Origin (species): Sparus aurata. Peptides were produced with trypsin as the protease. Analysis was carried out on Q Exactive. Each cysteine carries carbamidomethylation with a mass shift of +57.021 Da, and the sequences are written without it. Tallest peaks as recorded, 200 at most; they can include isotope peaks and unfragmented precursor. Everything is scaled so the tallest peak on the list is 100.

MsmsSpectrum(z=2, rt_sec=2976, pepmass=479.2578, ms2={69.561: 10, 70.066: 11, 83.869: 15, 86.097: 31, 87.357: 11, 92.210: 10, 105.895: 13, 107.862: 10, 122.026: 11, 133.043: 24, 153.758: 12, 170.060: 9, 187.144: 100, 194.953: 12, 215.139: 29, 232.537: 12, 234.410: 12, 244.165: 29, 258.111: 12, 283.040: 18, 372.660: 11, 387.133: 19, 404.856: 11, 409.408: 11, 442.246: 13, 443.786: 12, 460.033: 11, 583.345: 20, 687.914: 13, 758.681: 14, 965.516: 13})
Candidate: TLCPELPK
Confidence in the match: 90%
Chemical formula: C42H72N10O13S | Theoretical neutral mass: 956.5001 Da | Share of listed intensity explained: 49% | Cleavages seen: 3 of 7 | Taxon: Sparus aurata | Measured neutral mass: 956.501 Da | Residues whose order the peaks leave open: T1-L2, P4-L6, P7-K8
Peak labels: {"70.07": "Imm-P", "86.10": "Imm-L/I", "133.04": "Imm-C(cam)", "187.14": "a2", "215.14": "b2", "244.17": "y2", "387.13": "internal-CPE", "583.35": "y5"}